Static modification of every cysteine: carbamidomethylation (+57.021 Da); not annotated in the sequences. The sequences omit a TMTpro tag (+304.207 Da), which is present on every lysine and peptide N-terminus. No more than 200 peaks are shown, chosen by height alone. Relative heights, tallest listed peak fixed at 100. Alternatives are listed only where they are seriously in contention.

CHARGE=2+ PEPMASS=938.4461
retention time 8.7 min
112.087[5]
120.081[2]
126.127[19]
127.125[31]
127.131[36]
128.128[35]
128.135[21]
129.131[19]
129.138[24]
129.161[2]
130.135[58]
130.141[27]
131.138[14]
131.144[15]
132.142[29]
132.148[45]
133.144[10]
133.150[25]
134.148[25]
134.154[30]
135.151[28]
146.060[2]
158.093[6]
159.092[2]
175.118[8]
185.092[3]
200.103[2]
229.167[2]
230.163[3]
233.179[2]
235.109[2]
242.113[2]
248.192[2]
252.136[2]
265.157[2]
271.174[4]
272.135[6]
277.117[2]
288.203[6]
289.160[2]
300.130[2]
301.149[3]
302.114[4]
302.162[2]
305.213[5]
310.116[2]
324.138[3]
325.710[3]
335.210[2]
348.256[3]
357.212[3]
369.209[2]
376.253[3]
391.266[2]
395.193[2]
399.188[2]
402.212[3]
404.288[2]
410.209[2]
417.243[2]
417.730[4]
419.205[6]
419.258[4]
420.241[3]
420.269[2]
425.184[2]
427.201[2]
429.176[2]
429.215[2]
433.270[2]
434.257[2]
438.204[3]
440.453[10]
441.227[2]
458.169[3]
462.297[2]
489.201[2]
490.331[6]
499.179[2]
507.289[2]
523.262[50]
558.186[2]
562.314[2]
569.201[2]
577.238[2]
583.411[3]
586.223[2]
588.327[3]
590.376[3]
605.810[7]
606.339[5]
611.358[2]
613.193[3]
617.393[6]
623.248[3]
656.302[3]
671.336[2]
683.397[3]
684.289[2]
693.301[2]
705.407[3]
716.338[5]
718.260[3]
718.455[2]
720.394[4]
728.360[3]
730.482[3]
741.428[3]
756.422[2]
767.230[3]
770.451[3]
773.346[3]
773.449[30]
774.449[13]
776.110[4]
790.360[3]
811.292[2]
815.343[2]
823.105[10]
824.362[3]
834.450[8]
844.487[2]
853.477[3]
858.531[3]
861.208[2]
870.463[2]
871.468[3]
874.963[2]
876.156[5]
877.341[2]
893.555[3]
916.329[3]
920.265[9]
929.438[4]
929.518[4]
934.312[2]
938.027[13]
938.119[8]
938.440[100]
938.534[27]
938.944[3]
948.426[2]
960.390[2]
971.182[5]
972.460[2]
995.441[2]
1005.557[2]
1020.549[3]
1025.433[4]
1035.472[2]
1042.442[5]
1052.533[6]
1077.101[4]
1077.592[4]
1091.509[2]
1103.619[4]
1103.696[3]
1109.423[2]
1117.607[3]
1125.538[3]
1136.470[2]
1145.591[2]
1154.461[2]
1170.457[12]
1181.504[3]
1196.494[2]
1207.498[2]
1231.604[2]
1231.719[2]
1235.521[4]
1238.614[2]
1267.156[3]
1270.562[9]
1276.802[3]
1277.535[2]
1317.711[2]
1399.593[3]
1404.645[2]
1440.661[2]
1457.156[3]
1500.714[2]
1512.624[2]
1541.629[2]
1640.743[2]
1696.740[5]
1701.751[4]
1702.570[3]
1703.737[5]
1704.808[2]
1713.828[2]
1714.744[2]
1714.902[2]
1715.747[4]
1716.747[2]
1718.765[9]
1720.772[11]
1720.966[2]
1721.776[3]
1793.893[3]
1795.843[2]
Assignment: ATEVEMSWDSFNR - high
Modifications: only the fixed ones; Formula: C75[13C]7H123N19[15N]2O27S; Monoisotopic mass: 1874.8794 Da; Mass error: -0.9 ppm; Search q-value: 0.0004; Observed mass: 1874.878 Da; Order taken from the database: M6-S7
What each peak is: {"938.440": "precursor++", "130.135": "reporter ion", "523.262": "y4", "132.148": "reporter ion", "127.131": "reporter ion", "128.128": "reporter ion", "127.125": "reporter ion", "134.154": "reporter ion", "132.142": "reporter ion", "135.151": "reporter ion", "130.141": "reporter ion", "133.150": "reporter ion", "134.148": "reporter ion", "129.138": "reporter ion", "128.135": "reporter ion", "126.127": "reporter ion", "129.131": "reporter ion", "131.144": "reporter ion", "131.138": "reporter ion", "133.144": "reporter ion", "1270.562": "y10", "834.450": "b5", "175.118": "y1", "158.093": "y1-NH3", "272.135": "y2-NH3", "1052.533": "b7", "419.205": "y3-NH3", "305.213": "intact tag", "606.339": "b3", "1042.442": "y8", "112.087": "imm. R-NH3", "929.438": "precursor-H2O++", "1701.751": "b12", "1399.593": "y11", "938.944": "precursor++ iso1", "824.362": "y6", "376.253": "b1", "348.256": "a1", "588.327": "b3-H2O", "705.407": "b4", "159.092": "imm. W", "1440.661": "b10", "489.201": "EVEM internal", "120.081": "imm. F", "1154.461": "y9-NH3", "289.160": "y2", "577.238": "y9-H2O++", "1238.614": "b8"}

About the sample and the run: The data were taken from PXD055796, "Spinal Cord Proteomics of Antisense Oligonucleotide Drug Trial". Origin (species): Homo sapiens. Digestion enzyme: trypsin. Instrument: Orbitrap Astral (fragmentation by HCD).